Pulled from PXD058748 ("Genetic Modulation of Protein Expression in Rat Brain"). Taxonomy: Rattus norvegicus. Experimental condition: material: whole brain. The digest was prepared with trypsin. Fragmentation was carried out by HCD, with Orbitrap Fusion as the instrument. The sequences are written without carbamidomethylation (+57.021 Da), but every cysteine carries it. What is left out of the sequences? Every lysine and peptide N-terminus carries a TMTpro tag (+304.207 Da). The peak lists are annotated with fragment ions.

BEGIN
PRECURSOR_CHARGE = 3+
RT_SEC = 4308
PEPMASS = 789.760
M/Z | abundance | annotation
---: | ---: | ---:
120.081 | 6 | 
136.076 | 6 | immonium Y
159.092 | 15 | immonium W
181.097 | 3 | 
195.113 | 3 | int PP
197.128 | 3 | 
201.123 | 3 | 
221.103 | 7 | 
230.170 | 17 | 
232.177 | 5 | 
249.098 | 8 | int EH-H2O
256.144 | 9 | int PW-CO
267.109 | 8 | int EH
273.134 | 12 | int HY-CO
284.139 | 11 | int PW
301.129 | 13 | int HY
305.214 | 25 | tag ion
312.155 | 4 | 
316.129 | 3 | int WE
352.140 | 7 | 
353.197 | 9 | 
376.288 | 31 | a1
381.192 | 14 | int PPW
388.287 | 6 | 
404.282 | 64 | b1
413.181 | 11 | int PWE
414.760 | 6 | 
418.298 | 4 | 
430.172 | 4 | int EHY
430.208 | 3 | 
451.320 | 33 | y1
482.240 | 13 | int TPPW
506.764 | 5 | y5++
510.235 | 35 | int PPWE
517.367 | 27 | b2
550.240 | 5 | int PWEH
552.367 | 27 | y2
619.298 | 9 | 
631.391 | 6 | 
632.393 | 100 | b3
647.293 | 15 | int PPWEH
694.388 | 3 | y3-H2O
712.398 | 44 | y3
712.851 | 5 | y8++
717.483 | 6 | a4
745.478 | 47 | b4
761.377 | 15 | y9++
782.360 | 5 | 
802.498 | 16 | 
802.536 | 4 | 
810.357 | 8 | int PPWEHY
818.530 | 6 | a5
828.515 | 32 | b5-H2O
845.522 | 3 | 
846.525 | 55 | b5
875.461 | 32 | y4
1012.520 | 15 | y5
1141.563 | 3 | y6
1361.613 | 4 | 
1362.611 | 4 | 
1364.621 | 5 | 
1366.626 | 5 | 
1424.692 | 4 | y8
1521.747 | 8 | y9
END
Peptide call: VIDLTPPWEHYCTK, 99%
Modified residues: only the fixed ones | Explained intensity: 84% | Backbone bonds with an ion: 12 of 13 | Protein: Auxilin (Dnajc6, A0A8I6AMT9) | Residues: 426-439 | Residues whose order the peaks leave open: P7-W8